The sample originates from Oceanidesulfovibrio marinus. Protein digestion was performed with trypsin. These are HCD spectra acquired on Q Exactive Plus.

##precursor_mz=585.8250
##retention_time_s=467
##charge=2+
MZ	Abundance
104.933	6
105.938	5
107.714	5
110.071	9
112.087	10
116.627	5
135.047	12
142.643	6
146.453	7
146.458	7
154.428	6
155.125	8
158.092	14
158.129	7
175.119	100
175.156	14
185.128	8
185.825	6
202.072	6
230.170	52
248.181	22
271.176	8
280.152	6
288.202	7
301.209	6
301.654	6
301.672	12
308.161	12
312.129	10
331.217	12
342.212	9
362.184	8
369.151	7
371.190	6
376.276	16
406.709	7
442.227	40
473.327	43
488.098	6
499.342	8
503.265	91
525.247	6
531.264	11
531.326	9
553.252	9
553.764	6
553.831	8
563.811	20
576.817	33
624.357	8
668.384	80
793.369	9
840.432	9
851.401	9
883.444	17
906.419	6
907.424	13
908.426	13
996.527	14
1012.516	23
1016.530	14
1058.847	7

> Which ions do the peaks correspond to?
y1 +R = 175.119, y2 +I = 288.202, y5 +TAA = 531.326, y6 +H = 668.384, y8 +GD = 840.432, b1 +[TMT6plex]-T = 331.217, b3 +GD = 503.265, b5++ +HT = 371.190, b6++ +A = 406.709, b7 +A = 883.444, b7++ = 442.227, b8 +I = 996.527, y1-NH3 = 158.092, y2-NH3 = 271.176, y3-NH3 = 342.212, b5-H2O++ = 362.184, parent-H2O++ = 576.817, internal-AI = 185.128, Imm-H = 110.071, Imm-R-NH3 = 112.087, cleaved tag = 230.170

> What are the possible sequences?
[TMT6plex]-TGDHTAAIR
ID confidence: almost certain